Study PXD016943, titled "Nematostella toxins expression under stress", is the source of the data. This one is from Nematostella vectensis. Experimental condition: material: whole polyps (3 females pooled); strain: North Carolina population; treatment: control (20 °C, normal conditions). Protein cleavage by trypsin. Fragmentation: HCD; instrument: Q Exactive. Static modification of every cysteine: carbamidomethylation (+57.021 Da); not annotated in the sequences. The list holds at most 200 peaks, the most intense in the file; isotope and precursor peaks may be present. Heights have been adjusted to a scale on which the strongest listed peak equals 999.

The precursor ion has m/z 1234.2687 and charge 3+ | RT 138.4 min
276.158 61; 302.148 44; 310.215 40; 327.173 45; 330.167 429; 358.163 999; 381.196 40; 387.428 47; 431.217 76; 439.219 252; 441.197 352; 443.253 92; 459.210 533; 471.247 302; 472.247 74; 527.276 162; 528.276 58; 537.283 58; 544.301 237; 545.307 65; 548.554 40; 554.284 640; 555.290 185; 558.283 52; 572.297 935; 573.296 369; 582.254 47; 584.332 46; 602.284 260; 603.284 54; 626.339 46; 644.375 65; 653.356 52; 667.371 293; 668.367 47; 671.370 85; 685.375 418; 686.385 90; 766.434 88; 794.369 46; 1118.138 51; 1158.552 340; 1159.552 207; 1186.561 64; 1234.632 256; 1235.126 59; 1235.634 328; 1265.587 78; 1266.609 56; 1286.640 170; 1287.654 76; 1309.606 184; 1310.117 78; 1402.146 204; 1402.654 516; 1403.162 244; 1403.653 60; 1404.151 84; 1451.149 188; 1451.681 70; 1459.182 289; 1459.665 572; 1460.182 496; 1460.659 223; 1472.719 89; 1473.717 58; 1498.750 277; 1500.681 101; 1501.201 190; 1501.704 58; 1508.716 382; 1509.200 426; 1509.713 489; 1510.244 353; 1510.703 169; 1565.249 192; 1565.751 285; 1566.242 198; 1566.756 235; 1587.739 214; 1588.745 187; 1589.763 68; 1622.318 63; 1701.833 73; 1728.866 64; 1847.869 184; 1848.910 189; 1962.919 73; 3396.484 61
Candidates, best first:
1. TLDELIVNGESGTYDFVFIDADKPSQMIYYEK (prob. 99%)
Mods: none
Theoretical neutral mass: 3699.7542 Da
Precursor mass error: +8.1 ppm
Matched intensity: 63%
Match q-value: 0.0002
Source protein: Caffeoyl-CoA O-methyltransferase (NEMVEDRAFT_v1g25565, A7RZ56)
Species: Nematostella vectensis
Measured neutral mass: 3699.784 Da
Labelled peaks: 276.158 (y_2), 439.219 (y_3), 602.284 (y_4), 1158.552 (y_9), 1286.640 (y_10), 1472.719 (y_12), 1587.739 (y_13), 794.369 (y_13++), 1847.869 (y_15), 1186.561 (y_19++), 1265.587 (y_21++), 1402.146 (y_24++), 1459.182 (y_25++), 1508.716 (y_26++), 1565.249 (y_27++), 330.167 (b_3), 459.210 (b_4), 572.297 (b_5), 685.375 (b_6), 441.197 (b_4-H2O), 554.284 (b_5-H2O), 667.371 (b_6-H2O), 766.434 (b_7-H2O), 431.217 (a_4), 544.301 (a_5), 358.163 (int. LDE), 471.247 (int. LDEL), 472.247 (int. LDEL iso1), 545.307 (a_5 iso1), 555.290 (b_5-H2O iso1), 573.296 (b_5 iso1), 603.284 (y_4 iso1), 686.385 (b_6 iso1), 1159.552 (y_9 iso1), 1287.654 (y_10 iso1), 1402.654 (y_24++ iso1), 1403.162 (y_24++ iso2), 1403.653 (y_24++ iso3), 1473.717 (y_12 iso1), 1565.751 (y_27++ iso1), 1566.242 (y_27++ iso2), 1566.756 (y_27++ iso3), 1588.745 (y_13 iso1)